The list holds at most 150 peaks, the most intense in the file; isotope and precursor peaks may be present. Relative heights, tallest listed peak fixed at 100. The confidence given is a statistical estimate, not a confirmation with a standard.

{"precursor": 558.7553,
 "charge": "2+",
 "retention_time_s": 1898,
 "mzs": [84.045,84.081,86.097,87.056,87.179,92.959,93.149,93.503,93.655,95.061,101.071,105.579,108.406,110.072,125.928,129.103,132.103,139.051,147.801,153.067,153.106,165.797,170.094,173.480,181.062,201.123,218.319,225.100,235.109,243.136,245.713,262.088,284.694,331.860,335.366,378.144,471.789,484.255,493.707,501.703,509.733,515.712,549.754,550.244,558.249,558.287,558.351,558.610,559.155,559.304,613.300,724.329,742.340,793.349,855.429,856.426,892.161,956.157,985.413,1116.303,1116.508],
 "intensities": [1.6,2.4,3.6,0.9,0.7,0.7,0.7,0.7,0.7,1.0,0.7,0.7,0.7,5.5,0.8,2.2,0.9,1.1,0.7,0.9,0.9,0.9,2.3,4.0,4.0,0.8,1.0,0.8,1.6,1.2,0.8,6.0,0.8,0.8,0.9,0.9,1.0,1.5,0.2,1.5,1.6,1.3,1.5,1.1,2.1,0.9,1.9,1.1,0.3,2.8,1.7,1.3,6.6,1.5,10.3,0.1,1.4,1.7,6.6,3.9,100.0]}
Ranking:
1) NM(+15.99)IEEHSQL 99%
Molecular formula: C45H73N13O18S; Mass error: +3.9 ppm; Explained intensity: 73%; Bond coverage: 5 of 8
Annotated peaks: 84.045 immonium E-H2O, 86.097 immonium L/I, 87.056 a1, 101.071 immonium Q, 110.072 immonium H, 132.103 y1, 243.136 y2-NH3, 262.088 b2, 484.255 y4, 549.754 precursor-H2O²⁺, 550.244 precursor-NH3²⁺, 613.300 y5, 724.329 y6-H2O, 742.340 y6, 793.349 b7-CH4SO, 855.429 y7, 856.426 y7+i, 985.413 b8, 1116.508 precursor

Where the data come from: The sample is from Homo sapiens. Recorded for this sample: run type: fraction series; strain: SK-N-MC expressing HLA-A*02:01; material: cells; health: Ewing sarcoma; treatment: untreated; extract: HLA class I peptides (bb7.2 immunoprecipitation); fraction: 6. Protease digestion: not performed. Instrument: Orbitrap Fusion.